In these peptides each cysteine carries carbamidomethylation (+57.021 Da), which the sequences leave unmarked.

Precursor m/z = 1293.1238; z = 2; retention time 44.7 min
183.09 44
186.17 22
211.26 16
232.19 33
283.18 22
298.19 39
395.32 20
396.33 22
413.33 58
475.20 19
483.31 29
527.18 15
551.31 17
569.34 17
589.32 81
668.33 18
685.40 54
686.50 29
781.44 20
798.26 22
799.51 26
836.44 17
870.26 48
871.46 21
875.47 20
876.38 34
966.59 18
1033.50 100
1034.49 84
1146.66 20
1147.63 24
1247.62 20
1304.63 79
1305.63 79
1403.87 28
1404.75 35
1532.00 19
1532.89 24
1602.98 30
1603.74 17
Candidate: ANPISDSNAIAQVGTISAGNDEEVGR (99%)
PTMs: none
Chemical formula: C105H173N33O43
Theoretical neutral mass: 2584.2365 Da
Mass error: -1.3 ppm
Share of listed intensity explained: 60%
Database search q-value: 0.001
Precursor neutral mass: 2584.233 Da
Assigned peaks:
y2 +GR 232.19
y5 +EEV 589.32
y8 +GND 875.47
y10 +SA 1033.50
y11 +I 1146.66
y12 +T 1247.62
y13 +G 1304.63
y14 +V 1403.87
y16 +AQ 1602.98
b2 +AN 186.17
b3 +P 283.18
b4 +I 396.33
b5 +S 483.31
b7 +DS 685.40
b8 +N 799.51
b9 +A 870.26
b7-NH3 668.33
b8-H2O 781.44
b10-NH3 966.59
b7 M+1 686.50
y13 M+1 1305.63

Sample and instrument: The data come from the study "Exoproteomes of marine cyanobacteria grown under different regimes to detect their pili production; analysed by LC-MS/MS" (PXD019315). The sample was taken from Synechococcus sp. The study asks whether a type IV pilus helps marine picocyanobacteria stay suspended in the water column. Exoproteomes and cellular proteomes of wild-type Synechococcus sp. WH7803 were compared with a pili deletion mutant grown in ASW medium under optimal conditions. Conditions of this sample: strain: WH7803; genotype: wild type; medium: ASW medium. Digest: trypsin. Measured on Orbitrap Fusion (HCD). Low-resolution MS/MS; allow 0.5 m/z on fragment masses.